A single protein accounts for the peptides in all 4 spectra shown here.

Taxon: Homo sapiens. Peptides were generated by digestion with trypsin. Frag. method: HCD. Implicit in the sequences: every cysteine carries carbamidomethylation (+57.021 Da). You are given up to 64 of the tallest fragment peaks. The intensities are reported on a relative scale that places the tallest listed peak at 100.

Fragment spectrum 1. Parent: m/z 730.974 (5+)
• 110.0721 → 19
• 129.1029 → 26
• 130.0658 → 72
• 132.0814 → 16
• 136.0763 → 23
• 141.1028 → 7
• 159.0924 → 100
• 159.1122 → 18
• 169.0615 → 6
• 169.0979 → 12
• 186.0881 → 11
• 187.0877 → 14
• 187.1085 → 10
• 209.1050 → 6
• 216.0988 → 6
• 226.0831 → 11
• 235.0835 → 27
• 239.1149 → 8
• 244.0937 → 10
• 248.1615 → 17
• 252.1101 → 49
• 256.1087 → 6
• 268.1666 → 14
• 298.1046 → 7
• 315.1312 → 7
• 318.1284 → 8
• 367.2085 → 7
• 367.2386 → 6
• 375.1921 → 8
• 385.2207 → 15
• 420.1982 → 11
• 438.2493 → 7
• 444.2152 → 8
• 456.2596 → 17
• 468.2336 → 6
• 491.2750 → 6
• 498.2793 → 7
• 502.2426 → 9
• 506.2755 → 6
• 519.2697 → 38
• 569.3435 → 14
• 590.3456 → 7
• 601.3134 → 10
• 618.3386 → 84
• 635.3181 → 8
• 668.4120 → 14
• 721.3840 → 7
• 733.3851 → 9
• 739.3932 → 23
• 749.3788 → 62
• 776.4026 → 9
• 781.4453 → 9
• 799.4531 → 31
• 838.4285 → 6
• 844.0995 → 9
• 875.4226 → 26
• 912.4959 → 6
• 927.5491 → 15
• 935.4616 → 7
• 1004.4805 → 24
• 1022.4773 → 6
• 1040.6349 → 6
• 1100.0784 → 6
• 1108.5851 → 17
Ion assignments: 110.0721 immonium H, 129.1029 y1-H2O, 136.0763 immonium Y, 141.1028 int(PA-CO), 159.0924 immonium W, 159.1122 int(SV-CO), 169.0979 int(PA), 186.0881 int(AN), 187.1085 int(SV), 209.1050 int(AH), 216.0988 int(SAG), 226.0831 int(NE-H2O), 235.0835 b2-NH3, 239.1149 int(HT), 244.0937 int(NE), 248.1615 y2, 252.1101 b2, 268.1666 int(PAV), 315.1312 int(ANE), 318.1284 int(MW), 367.2085 y3-H2O, 367.2386 int(PAVV), 375.1921 b7 2+, 385.2207 y3, 420.1982 b4, 438.2493 y4-H2O, 456.2596 y4, 468.2336 b8 2+, 491.2750 a5, 498.2793 int(PAVVM), 502.2426 b5-NH3, 506.2755 int(PASHL), 519.2697 b5, 569.3435 y5, 590.3456 a6, 601.3134 b6-NH3, 618.3386 b6, 635.3181 int(PASHLE), 668.4120 y6, 721.3840 a7, 739.3932 y20 3+, 749.3788 b7, 781.4453 y7-H2O, 799.4531 y7, 844.0995 y23 3+, 912.4959 y16 2+, 927.5491 y8, 935.4616 b8, 1004.4805 b9-H2O, 1040.6349 y9, 1100.0784 y20-NH3 2+, 1108.5851 y20 2+
Ranking:
#1 NHPAVVMWSVANEPASHLESAGYYLKMVIAHTK (0.99)

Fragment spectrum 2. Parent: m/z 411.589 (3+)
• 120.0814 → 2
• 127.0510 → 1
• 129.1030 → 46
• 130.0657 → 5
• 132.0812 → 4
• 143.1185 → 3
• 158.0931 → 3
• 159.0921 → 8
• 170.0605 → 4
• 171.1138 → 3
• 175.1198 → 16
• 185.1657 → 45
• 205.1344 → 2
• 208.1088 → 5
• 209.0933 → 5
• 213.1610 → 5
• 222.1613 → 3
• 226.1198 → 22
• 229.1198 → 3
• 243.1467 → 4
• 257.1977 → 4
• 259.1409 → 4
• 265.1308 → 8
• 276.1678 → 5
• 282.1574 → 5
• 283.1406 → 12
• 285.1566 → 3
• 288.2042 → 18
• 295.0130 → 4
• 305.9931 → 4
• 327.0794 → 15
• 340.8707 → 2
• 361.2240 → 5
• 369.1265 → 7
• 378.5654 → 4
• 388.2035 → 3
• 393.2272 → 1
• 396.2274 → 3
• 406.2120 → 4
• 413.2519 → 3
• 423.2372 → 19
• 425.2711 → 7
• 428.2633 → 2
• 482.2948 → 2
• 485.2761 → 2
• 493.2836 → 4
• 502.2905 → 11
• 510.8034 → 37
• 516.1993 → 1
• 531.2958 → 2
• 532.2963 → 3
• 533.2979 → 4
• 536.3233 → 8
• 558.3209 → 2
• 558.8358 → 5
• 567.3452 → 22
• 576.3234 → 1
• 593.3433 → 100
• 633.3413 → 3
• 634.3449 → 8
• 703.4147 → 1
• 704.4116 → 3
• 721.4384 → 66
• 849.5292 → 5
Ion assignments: 120.0814 immonium F, 143.1185 int(LG-CO), 158.0931 y1-NH3, 171.1138 int(LG), 175.1198 y1, 185.1657 a2, 213.1610 b2, 243.1467 int(NK), 257.1977 int(KK), 259.1409 y2-NH3, 276.1678 y2, 285.1566 int(LGN), 340.8707 y9 3+, 361.2240 y6 2+, 378.5654 y10 3+, 406.2120 y3-NH3, 413.2519 int(LGNK), 423.2372 y3, 425.2711 y7 2+, 428.2633 int(GNKK), 482.2948 y8 2+, 502.2905 y9-NH3 2+, 510.8034 y9 2+, 536.3233 y4, 558.8358 y10-NH3 2+, 567.3452 y10 2+, 593.3433 y5, 704.4116 y6-NH3, 721.4384 y6, 849.5292 y7
Ranking:
#1 VLGNKKGIFTR (0.99)

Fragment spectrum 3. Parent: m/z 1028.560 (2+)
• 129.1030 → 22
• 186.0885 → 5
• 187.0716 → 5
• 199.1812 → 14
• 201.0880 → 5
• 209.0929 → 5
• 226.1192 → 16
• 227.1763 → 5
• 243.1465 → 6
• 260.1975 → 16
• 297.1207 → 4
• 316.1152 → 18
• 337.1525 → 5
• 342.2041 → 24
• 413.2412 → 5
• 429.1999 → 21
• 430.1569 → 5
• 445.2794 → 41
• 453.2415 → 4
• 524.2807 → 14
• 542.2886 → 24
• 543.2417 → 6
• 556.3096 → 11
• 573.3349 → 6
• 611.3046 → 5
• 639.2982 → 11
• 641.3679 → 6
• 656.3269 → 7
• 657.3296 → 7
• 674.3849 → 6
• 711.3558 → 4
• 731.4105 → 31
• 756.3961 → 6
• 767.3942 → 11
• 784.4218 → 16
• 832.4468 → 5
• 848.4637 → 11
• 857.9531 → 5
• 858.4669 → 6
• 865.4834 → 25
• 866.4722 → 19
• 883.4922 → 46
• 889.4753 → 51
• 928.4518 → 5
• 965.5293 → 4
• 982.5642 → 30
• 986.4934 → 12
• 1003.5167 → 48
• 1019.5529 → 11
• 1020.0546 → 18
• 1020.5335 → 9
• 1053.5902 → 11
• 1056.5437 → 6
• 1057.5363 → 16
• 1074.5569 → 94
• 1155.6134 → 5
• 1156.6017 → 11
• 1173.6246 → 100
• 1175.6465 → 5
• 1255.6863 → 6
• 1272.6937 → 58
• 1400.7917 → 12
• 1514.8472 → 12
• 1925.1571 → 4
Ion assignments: 129.1030 y1-H2O, 186.0885 int(AN), 187.0716 int(DA), 199.1812 a2, 201.0880 int(AE), 227.1763 b2, 243.1465 int(NK), 260.1975 y2, 316.1152 int(DAE), 342.2041 b3, 413.2412 b4, 429.1999 int(LDAE), 430.1569 int(DAEN), 445.2794 y4, 542.2886 b5, 556.3096 y5-NH3, 573.3349 y5, 639.2982 b6-NH3, 656.3269 b6, 674.3849 y6, 731.4105 y7, 767.3942 b7-NH3, 784.4218 b7, 832.4468 y8, 857.9531 y17 2+, 865.4834 b8-H2O, 866.4722 b8-NH3, 883.4922 b8, 889.4753 y9, 965.5293 b9-NH3, 982.5642 b9, 986.4934 y10-NH3, 1003.5167 y10, 1019.5529 precursor-H2O 2+, 1020.0546 precursor-NH3 2+, 1053.5902 b10, 1056.5437 y11-H2O, 1057.5363 y11-NH3, 1074.5569 y11, 1155.6134 y12-H2O, 1156.6017 y12-NH3, 1173.6246 y12, 1272.6937 y13, 1400.7917 y14, 1514.8472 y15
Ranking:
#1 LLDAENKVVANGTGTQGQLK (0.99)

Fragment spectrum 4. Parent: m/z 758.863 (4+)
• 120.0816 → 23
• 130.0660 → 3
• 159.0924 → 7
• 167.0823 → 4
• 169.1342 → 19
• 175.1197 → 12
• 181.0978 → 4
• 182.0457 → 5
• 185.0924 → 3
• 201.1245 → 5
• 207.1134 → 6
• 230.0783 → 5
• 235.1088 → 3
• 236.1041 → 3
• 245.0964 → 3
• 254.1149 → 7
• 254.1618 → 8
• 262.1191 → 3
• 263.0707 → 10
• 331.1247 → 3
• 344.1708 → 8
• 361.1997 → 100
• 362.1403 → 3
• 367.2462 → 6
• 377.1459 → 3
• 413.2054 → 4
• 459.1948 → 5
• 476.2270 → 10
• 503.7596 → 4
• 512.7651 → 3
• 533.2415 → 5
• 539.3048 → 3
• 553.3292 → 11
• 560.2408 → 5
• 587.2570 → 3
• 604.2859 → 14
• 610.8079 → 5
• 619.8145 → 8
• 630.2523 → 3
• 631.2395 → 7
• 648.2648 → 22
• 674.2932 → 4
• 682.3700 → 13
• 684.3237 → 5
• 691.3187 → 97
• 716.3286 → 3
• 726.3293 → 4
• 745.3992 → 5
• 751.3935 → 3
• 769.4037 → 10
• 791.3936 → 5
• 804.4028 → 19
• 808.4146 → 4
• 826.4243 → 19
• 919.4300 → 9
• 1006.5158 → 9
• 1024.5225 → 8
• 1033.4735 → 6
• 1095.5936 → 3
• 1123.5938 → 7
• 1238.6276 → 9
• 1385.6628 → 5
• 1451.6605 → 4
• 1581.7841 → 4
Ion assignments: 120.0816 immonium F, 159.0924 immonium W, 167.0823 int(PS-H2O), 175.1197 y1, 185.0924 int(PS), 201.1245 int(TV), 207.1134 int(SF-CO), 230.0783 int(ND), 235.1088 int(SF), 245.0964 int(M(ox)P), 254.1618 b2, 262.1191 int(FN), 263.0707 int(DM(ox)), 331.1247 int(SQD), 344.1708 y2-NH3, 361.1997 y2, 362.1403 int(VDM(ox)), 367.2462 b3, 377.1459 int(FND), 413.2054 int(PTVD), 459.1948 int(VDM(ox)P), 476.2270 y3, 503.7596 b9-H2O 2+, 512.7651 b9 2+, 533.2415 int(PSSFN), 553.3292 b4, 560.2408 int(PTVDM(ox)), 587.2570 y4-NH3, 604.2859 y4, 610.8079 b11-H2O 2+, 619.8145 b11 2+, 648.2648 int(PSSFND), 674.2932 y5-NH3, 682.3700 b5, 684.3237 b12-H2O 2+, 691.3187 y5, 726.3293 y12 2+, 751.3935 b6-H2O, 769.4037 b6, 791.3936 b14 2+, 804.4028 y6, 808.4146 b7-H2O, 826.4243 b7, 919.4300 y7, 1006.5158 b9-H2O, 1024.5225 b9, 1033.4735 y8, 1095.5936 a10, 1123.5938 b10, 1238.6276 b11, 1385.6628 b12, 1451.6605 y12, 1581.7841 b14
Ranking:
#1 RPLWESGPTVDM(ox)PVPSSFNDISQDWR (0.99)

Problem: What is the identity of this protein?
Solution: Beta-glucuronidase (GUSB, P08236).

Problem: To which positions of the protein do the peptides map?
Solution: RPLWESGPTVDMPVPSSFNDISQDWR (66-91), LLDAENKVVANGTGTQGQLK (262-281), NHPAVVMWSVANEPASHLESAGYYLKMVIAHTK (439-471), VLGNKKGIFTR (601-611).

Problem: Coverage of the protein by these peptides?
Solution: Sequence coverage is 14% (90 of 651 residues).